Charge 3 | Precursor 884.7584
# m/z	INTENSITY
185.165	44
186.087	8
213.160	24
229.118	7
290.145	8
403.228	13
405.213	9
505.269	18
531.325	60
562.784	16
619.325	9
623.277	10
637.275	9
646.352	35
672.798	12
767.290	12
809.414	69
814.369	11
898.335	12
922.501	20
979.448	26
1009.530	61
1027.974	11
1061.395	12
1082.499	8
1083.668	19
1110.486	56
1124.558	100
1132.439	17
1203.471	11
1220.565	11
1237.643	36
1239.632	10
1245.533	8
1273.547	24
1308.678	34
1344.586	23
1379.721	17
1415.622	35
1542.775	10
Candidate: LVANAEHEDMYAAIDSLYDKLDR
Confidence: 99%
Mods: none
Calculated monoisotopic mass: 2651.2537 Da
Precursor mass error: -0.1 ppm
Matched intensity: 87%
Bonds covered: 15 of 22
Labelled peaks:
y2 +DR 290.145
y3 +L 403.228
y4 +K 531.325
y5 +D 646.352
y6 +Y 809.414
y6 2+ 405.213
y7 +L 922.501
y8 +S 1009.530
y8 2+ 505.269
y9 +D 1124.558
y9 2+ 562.784
y10 +I 1237.643
y10 2+ 619.325
y11 +A 1308.678
y12 +A 1379.721
y13 +Y 1542.775
y17 2+ 1027.974
y21 2+ 1220.565
b2 +LV 213.160
b9 979.448
b10 +M 1110.486
b11 +Y 1273.547
b11 2+ 637.275
b12 +A 1344.586
b12 2+ 672.798
b13 +A 1415.622
a2 185.165
a10 1082.499
AN internal 186.087
ID internal 229.118

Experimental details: The peptides result from digestion with trypsin. Instrument: Q Exactive.